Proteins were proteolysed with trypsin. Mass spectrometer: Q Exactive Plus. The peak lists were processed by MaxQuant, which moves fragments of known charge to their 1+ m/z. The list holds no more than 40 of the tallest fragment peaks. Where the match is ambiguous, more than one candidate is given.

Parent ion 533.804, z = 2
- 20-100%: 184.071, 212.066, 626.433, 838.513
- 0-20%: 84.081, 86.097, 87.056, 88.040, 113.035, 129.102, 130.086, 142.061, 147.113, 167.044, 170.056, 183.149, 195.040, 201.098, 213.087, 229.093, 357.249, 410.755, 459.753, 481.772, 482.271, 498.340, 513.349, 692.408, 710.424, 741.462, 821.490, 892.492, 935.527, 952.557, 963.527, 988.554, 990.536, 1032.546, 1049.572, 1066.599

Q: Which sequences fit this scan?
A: NNPDLRPIK [0.99]

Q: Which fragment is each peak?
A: 84.081 [immonium K-NH3], 86.097 [immonium L/I], 87.056 [a1], 88.040 [immonium D], 129.102 [y1-H2O], 130.086 [y1-NH3], 147.113 [y1], 201.098 [a2], 212.066 [b2-NH3], 213.087 [PD internal], 229.093 [b2], 357.249 [y3], 410.755 [y7-H2O^2+], 482.271 [PDLR internal], 513.349 [y4], 626.433 [y5], 692.408 [PDLRPI internal], 741.462 [y6], 821.490 [y7-NH3], 838.513 [y7], 935.527 [y8-NH3], 952.557 [y8], 1066.599 [precursor]

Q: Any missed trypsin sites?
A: No missed sites.